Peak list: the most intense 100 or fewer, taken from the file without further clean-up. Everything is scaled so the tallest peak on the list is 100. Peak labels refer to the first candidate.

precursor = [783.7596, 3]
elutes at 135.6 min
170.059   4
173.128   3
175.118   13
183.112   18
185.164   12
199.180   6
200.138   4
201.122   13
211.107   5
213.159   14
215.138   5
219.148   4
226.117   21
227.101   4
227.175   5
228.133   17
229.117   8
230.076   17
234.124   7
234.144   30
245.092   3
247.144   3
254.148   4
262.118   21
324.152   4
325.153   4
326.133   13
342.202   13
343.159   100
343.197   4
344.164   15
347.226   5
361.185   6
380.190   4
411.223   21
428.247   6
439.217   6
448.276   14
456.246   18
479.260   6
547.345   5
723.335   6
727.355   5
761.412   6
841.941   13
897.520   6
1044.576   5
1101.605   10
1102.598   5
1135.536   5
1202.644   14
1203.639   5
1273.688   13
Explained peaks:
173.128: internal-VT-CO
183.112: internal-VT-H2O
185.164: internal-LV-CO
199.180: internal-IL-CO
200.138: a2
201.122: internal-VT
211.107: b2-NH3
213.159: internal-LV
215.138: internal-TL
219.148: internal-VF-CO
227.175: internal-IL
228.133: b2
229.117: internal-DI
230.076: internal-ND
234.124: internal-FN-CO
234.144: y2
247.144: internal-VF
262.118: internal-FN
326.133: b3-NH3
342.202: internal-DIL
343.159: b3
344.164: b3 isotope
347.226: y3
361.185: internal-VFN
428.247: a4
439.217: b4-NH3
448.276: y4
456.246: b4
547.345: y5
897.520: y8
1044.576: y9
1101.605: y10
1202.644: y11
1203.639: y11 isotope
1273.688: y12
Likeliest peptide: LNDILVFNFATGFHNVVTLSK
P(correct): 0.99
Modifications: none; Chemical formula: C110H169N27O30; Calculated monoisotopic mass: 2348.2529 Da; Backbone bonds with an ion: 12 of 20; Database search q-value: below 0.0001; Source protein: Phytocyanin domain-containing protein (GLYMA_17G113100, I1MU74); Location: 58-78; Organism: Glycine max; Neutral mass: 2348.257 Da; Stretches of unproven order: L1-N2, L5-F9, H14-V16, S20-K21

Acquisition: The specimen is from Glycine max. Conditions of this sample: material: leaf; setting: growth chamber, vermiculite; time: 28 days after planting. Digestion: trypsin. Which instrument? Q Exactive HF.